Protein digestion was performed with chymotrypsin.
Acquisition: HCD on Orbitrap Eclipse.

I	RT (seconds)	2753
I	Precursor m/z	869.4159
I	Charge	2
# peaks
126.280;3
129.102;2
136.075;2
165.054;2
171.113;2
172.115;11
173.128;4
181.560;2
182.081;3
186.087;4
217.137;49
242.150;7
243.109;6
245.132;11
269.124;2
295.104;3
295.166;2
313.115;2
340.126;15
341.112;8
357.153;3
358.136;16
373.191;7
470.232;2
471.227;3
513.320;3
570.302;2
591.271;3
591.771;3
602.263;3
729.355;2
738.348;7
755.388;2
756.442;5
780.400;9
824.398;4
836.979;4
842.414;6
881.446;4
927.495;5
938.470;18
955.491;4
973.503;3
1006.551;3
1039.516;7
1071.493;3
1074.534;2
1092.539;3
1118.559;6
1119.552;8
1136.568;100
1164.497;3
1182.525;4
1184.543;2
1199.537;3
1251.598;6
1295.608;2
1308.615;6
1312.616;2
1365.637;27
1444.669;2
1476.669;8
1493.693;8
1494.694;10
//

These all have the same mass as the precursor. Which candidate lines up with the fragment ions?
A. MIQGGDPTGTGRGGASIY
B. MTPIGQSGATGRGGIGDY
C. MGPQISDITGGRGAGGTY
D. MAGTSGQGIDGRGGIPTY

MIQGGDPTGTGRGGASIY, option A.

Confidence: high
Annotated peaks: imm(Y) at 136.075, y1 at 182.081, int(QG) at 186.087, a2 at 217.137, int(IQ) at 242.150, int(QGG) at 243.109, b2 at 245.132, y2 at 295.166, int(QGGD) at 358.136, b3 at 373.191, int(PTGTGR) at 570.302, b6 at 602.263, y16-H2O++ at 738.348, y8 at 780.400, y9 at 881.446, y10 at 938.470, y11 at 1039.516, y12-H2O at 1118.559, y12-NH3 at 1119.552, y12 at 1136.568, y13 at 1251.598, y14 at 1308.615, y15 at 1365.637, y16-NH3 at 1476.669, y16 at 1493.693, y16 M+1 at 1494.694